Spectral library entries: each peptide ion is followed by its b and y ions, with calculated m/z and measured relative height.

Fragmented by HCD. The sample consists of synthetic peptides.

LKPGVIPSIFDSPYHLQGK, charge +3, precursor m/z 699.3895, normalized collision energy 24
	1488.748: 95 "y13"
	1191.579: 32 "y10"
	1167.677: 11 "b11"
	1044.511: 21 "y9"
	947.017: 11 "b17^2"
	929.484: 32 "y8"
	927.991: 999 "y17^2"
	905.582: 11 "b9"
	879.465: 21 "y16^2"
	842.452: 42 "y7"
	801.420: 53 "y14^2"
	744.878: 147 "y13^2"
	596.293: 21 "y10^2"
	582.336: 11 "y5"
	465.246: 42 "y8^2"
	445.277: 11 "y4"
	421.730: 21 "y7^2"
	339.239: 63 "b3"
	332.193: 21 "y3"
	242.186: 273 "b2"
	204.134: 11 "y2"
	147.113: 21 "y1"

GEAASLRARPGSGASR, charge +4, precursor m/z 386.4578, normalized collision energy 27
	631.316: 20 "y7"
	495.934: 20 "y15^3"
	452.920: 999 "y14^3"
	429.241: 160 "y13^3"
	405.562: 50 "y12^3"
	376.551: 20 "y11^3"
	187.071: 70 "b2"

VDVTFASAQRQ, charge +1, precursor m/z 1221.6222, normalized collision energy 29
	1075.553: 150 "b10"
	1007.527: 999 "y9"
	908.458: 20 "y8"
	791.393: 20 "b8"
	660.342: 30 "y6"
	633.324: 20 "b6"
	589.305: 30 "y5"
	502.273: 20 "y4"
	431.236: 10 "y3"
	303.178: 20 "y2"

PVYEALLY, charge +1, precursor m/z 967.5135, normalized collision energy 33
	786.440: 50 "b7"
	673.356: 509 "b6"
	560.271: 999 "b5"
	489.234: 559 "b4"
	360.192: 380 "b3"
	295.165: 50 "y2"
	197.128: 410 "b2"

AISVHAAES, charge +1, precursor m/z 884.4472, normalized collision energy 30
	779.405: 490 "b8"
	700.326: 110 "y7"
	650.362: 569 "b7"
	613.294: 130 "y6"
	579.325: 969 "b6"
	514.226: 999 "y5"
	508.288: 869 "b5"
	272.160: 240 "b3"
	185.128: 110 "b2"

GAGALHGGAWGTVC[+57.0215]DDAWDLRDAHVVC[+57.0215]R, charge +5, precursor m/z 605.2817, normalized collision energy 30
	1072.984: 20 "y18^2"
	1044.473: 20 "y17^2"
	1036.496: 50 "b12"
	993.949: 180 "y16^2"
	944.415: 999 "y15^2"
	935.448: 130 "b11"
	878.427: 120 "b10"
	864.400: 639 "y14^2"
	856.409: 70 "y7"
	806.886: 450 "y13^2"
	749.373: 470 "y12^2"
	741.382: 70 "y6"
	715.658: 20 "y18^3"
	713.854: 330 "y11^2"
	696.651: 20 "y17^3"
	692.347: 260 "b9"
	670.345: 40 "y5"
	662.969: 150 "y16^3"
	629.946: 659 "y15^3"
	621.310: 170 "b8"
	620.814: 220 "y10^2"
	576.602: 120 "y14^3"
	564.289: 180 "b7"
	563.301: 519 "y9^2"
	538.260: 90 "y13^3"
	533.286: 180 "y4"
	507.267: 80 "b6"
	506.759: 40 "y8^2"
	499.918: 60 "y12^3"
	468.228: 20 "b11^2"
	439.717: 50 "b10^2"
	434.218: 170 "y3"
	375.870: 140 "y9^3"
	371.195: 200 "y6^2"
	335.676: 60 "y5^2"
	335.150: 30 "y2"
	257.124: 20 "b4"
	186.087: 60 "b3"
	175.119: 50 "y1"
	129.066: 160 "b2"

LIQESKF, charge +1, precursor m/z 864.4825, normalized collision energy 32
	751.398: 150 "y6"
	638.314: 470 "y5"
	571.309: 220 "b5"
	510.256: 330 "y4"
	484.277: 509 "b4"
	381.213: 539 "y3"
	355.234: 999 "b3"
	294.181: 380 "y2"
	227.175: 370 "b2"

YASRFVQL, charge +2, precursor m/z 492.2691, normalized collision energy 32
	852.436: 430 "b7"
	820.468: 669 "y7"
	749.430: 999 "y6"
	724.378: 889 "b6"
	662.398: 70 "y5"
	625.309: 420 "b5"
	506.297: 20 "y4"
	478.241: 290 "b4"
	426.722: 30 "b7^2"
	362.692: 40 "b6^2"
	313.158: 40 "b5^2"
	260.160: 110 "y2"
	239.624: 10 "b4^2"
	235.108: 280 "b2"
	132.102: 370 "y1"

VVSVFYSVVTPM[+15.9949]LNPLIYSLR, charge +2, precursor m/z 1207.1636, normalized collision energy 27
	1882.014: 90 "y16"
	1718.951: 240 "y15"
	1631.919: 190 "y14"
	1532.850: 829 "y13"
	1433.782: 889 "y12"
	1332.734: 999 "y11"
	1081.593: 90 "b10"
	980.545: 100 "b9"
	975.562: 160 "y8"
	881.477: 140 "b8"
	861.519: 240 "y7"
	782.408: 120 "b7"
	695.376: 100 "b6"
	538.298: 200 "y4"
	532.313: 80 "b5"
	286.176: 110 "b3"
	175.119: 80 "y1"

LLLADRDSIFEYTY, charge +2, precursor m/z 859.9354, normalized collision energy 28
	1537.790: 30 "b13"
	1492.695: 90 "y12"
	1436.742: 440 "b12"
	1379.611: 70 "y11"
	1308.574: 50 "y10"
	1273.679: 979 "b11"
	1193.547: 20 "y9"
	1144.636: 430 "b10"
	997.568: 629 "b9"
	884.484: 130 "b8"
	797.452: 50 "b7"
	769.398: 270 "b13^2"
	722.303: 50 "y5"
	718.875: 90 "b12^2"
	682.425: 40 "b6"
	637.343: 450 "b11^2"
	575.235: 40 "y4"
	572.822: 130 "b10^2"
	526.324: 10 "b5"
	499.287: 30 "b9^2"
	446.192: 200 "y3"
	442.745: 30 "b8^2"
	411.297: 30 "b4"
	340.259: 70 "b3"
	283.129: 999 "y2"
	227.175: 370 "b2"
	182.081: 260 "y1"

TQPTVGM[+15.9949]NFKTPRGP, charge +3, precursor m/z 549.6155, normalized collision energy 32
	1219.625: 20 "y11"
	1120.557: 50 "y10"
	916.500: 50 "y8"
	802.457: 40 "y7"
	709.366: 999 "y13^2"
	660.840: 260 "y12^2"
	655.389: 100 "y6"
	610.316: 260 "y11^2"
	560.782: 200 "y10^2"
	532.271: 20 "y9^2"
	527.294: 180 "y5"
	458.754: 20 "y8^2"
	426.246: 240 "y4"
	230.114: 500 "b2"
	116.071: 50 "y1"